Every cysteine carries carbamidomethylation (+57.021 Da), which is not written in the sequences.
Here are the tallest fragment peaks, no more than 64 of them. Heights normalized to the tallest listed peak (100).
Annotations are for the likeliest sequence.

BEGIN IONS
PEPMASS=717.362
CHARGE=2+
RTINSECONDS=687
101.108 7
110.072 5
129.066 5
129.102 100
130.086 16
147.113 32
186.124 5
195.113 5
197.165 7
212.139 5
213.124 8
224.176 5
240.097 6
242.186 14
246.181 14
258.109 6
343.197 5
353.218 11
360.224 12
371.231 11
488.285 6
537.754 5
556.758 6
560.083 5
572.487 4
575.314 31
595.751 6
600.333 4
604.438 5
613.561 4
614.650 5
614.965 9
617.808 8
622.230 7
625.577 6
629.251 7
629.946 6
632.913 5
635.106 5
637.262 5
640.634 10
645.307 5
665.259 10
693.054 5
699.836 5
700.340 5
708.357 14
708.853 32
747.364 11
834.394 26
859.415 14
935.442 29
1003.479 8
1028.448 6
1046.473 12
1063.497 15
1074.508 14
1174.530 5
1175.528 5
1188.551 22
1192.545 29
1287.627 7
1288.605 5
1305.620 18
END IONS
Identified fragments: 147.113 y1 +K; 246.181 y2 +V; 360.224 y3 +N; 488.285 y5 +GA; 575.314 y6 +S; 747.364 y8 +GD; 834.394 y9 +S; 935.442 y10 +T; 1063.497 y11 +Q; 1192.545 y12 +E; 1305.620 y13 +L; 242.186 b2 +KL; 371.231 b3 +E; 600.333 b5 +QT; 859.415 b8 +SGD; 1003.479 b10 +SG; 1074.508 b11 +A; 537.754 b11²⁺; 1188.551 b12 +N; 1287.627 b13 +V; 129.102 y1-H2O; 130.086 y1-NH3; 343.197 y3-NH3; 1046.473 y11-NH3; 1174.530 y12-H2O; 1175.528 y12-NH3; 1288.605 y13-NH3; 224.176 b2-H2O; 353.218 b3-H2O; 101.108 a1; 708.357 parent-H2O²⁺; 708.853 parent-NH3²⁺; 129.066 GA internal; 240.097 EQ-H2O internal; 258.109 EQ internal
Call: KLEQTSGDSGANVK
Match probability: 99%
Calculated monoisotopic mass: 1432.7158 Da | Explained intensity: 76% | Backbone bonds with an ion: 12 of 13 | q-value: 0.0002 | Precursor neutral mass: 1432.709 Da | Residues the ladder does not order: G7-D8

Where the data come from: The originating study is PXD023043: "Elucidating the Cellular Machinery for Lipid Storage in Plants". Sample source (organism): Nicotiana benthamiana. Sample conditions: material: leaf GFP affinity capture eluate; extract: GFP-Trap pull-down, in-gel trypsin digest. The peptides result from digestion with trypsin. Recorded on Q Exactive.